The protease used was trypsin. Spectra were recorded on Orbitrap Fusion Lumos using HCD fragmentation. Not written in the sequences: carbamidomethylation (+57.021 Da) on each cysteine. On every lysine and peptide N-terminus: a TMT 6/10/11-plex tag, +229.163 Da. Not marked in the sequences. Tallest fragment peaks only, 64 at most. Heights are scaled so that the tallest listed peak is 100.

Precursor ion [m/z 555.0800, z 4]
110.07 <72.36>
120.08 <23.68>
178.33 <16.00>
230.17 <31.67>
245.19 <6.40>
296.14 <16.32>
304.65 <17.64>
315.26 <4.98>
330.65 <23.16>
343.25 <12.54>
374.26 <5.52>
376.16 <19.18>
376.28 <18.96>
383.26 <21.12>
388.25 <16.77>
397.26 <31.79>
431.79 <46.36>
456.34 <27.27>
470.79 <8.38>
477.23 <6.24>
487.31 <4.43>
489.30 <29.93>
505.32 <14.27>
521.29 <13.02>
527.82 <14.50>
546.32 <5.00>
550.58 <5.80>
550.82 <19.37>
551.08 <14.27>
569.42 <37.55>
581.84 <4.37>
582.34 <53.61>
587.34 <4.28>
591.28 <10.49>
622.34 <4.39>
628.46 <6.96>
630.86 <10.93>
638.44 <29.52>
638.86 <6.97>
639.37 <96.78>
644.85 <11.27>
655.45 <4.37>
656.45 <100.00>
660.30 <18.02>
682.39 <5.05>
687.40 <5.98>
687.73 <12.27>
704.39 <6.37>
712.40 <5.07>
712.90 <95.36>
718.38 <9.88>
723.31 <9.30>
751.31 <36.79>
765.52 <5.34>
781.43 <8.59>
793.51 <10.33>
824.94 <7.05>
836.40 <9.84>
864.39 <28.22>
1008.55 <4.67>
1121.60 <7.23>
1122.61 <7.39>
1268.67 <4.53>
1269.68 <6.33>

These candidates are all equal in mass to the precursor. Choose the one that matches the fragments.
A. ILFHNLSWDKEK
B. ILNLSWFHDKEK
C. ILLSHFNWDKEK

Choice C (ILLSHFNWDKEK). Matched b and y ions: 9 for A, 6 for B and 18 for C.

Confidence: almost certain
Peak annotations:
656.45  b_4
639.37  y_6++
712.90  y_7++
110.07  imm. H
582.34  y_5++
431.79  y_3++
569.42  b_3
397.26  b_5++
230.17  tag ion
489.30  y_4++
638.44  b_4-H2O
456.34  b_2
120.08  imm. F
550.82  parent-NH3++++
376.28  y_1
388.25  b_5-H2O++
527.82  b_7++
505.32  y_2
551.08  parent-NH3++++ isotope
521.29  y_8+++
343.25  b_1
630.86  y_6-NH3++
793.51  b_5
781.43  y_8++
470.79  b_6++
824.94  y_9++
628.46  a_4
704.39  y_7-NH3++
550.58  parent-H2O++++
765.52  a_5
315.26  a_1
487.31  y_2-H2O